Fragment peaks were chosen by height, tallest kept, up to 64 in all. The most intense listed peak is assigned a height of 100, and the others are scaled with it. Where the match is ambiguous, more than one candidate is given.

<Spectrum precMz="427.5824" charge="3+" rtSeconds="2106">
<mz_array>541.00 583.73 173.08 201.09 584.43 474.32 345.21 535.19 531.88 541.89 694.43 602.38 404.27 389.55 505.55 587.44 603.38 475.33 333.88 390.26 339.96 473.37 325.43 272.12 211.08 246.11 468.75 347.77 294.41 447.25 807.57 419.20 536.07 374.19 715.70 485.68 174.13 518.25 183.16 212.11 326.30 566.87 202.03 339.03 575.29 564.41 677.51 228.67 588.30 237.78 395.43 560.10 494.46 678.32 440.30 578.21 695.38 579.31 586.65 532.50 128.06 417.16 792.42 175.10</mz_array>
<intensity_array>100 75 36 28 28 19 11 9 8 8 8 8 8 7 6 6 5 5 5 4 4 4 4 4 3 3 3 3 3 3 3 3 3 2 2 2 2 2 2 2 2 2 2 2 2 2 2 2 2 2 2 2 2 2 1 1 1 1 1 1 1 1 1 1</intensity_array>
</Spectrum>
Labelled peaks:
  173.08 a2 or y3 2+
  201.09 b2
  246.11 y2
  272.12 b3
  345.21 y3
  347.77 b7 2+
  404.27 b8 2+
  468.75 b9 2+
  474.32 y4
  475.33 y4 M+1
  505.55 y9 2+
  518.25 b10 2+
  531.88 y10-H2O 2+
  541.00 y10 2+
  587.44 y5
  588.30 y5 M+1
  694.43 b7
  695.38 b7 M+1
  807.57 b8
Plausible peptides: {"SLAAHTLIEVAR": "almost certain, 99%"}
Chemical formula: C56H97N17O17; Theoretical neutral mass: 1279.7248 Da; Precursor mass error: +0.4 ppm; Matched intensity: 54%; Backbone bonds with an ion: 6 of 11; Protein match: Bacterial SCP orthologue domain-containing protein (H641_07447, U1EVQ4); Protein positions: 75-86; Observed mass: 1279.725 Da; Stretches of unproven order: S1-L2, A4-L7, A11-R12

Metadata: This sample is of Cutibacterium granulosum DSM 20700 origin. The peptides result from digestion with trypsin. Instrument: Orbitrap Fusion Lumos; fragmentation: CID. Fragments were measured at unit resolution, so match them within 0.5 m/z.